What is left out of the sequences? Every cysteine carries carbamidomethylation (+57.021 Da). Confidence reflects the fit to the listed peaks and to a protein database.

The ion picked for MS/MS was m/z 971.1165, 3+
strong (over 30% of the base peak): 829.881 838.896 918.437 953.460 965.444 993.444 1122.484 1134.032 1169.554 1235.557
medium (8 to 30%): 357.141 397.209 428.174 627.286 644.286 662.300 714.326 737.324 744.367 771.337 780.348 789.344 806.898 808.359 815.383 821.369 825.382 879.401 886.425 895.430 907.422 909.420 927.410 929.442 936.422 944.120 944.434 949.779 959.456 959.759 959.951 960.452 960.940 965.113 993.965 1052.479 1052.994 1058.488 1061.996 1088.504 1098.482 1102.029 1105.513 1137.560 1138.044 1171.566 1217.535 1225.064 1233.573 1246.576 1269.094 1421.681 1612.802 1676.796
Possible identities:
#1 ESSAAQAGSHATHPGTSVLEGGAAGSM(ox)SPSR - very strong, 99%
Molecular formula: C116H187N39O47S | Calculated monoisotopic mass: 2910.3162 Da | Share of listed intensity explained: 77% | Backbone bonds with an ion: 16 of 30 | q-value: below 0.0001 | Taxon: Homo sapiens | Measured neutral mass: 2910.328 Da | Order not fixed by the main ion series: E1-A4, A5-Q6, H10-T12, P14-T16, S17-V18, G25-M27, S28-R31
Matched peaks:
y7 737.324
y8 808.359
y9 879.401
y10 936.422
y11 993.444
y12 1122.484
y15 1421.681
y18 1676.796
y19 2+ 907.422
y22 2+ 1061.996
y23 2+ 1105.513
y24 2+ 1134.032
y25 2+ 1169.554
y27 2+ 1269.094
b9 789.344
b12 1098.482
b13 1235.557
b18 2+ 838.896
b19 2+ 895.430
b20 2+ 959.951
b23 2+ 1052.479
b27 2+ 1233.573
y6-H2O 662.300
y8-CH4SO 744.367
y11-CH4SO 929.442
y12-CH4SO 1058.488
y13-CH4SO 1171.566
y18-CH4SO 1612.802
y22-H2O 2+ 1052.994
y24-CH4SO 2+ 1102.029
y26-NH3 2+ 1225.064
b4-H2O 357.141
b5-H2O 428.174
b9-H2O 771.337
b13-H2O 1217.535
b17-H2O 2+ 780.348
b18-H2O 2+ 829.881
b19-H2O 2+ 886.425
precursor-CH4SO 3+ 949.779
precursor-H2O 3+ 965.113
precursor-NH3 3+ 965.444
b20 2+ iso1 960.452

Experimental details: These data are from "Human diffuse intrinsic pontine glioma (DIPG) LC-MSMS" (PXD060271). Sample origin: Homo sapiens. The digest was prepared with trypsin. The measurements used Q Exactive HF as the mass spectrometer and HCD for fragmentation.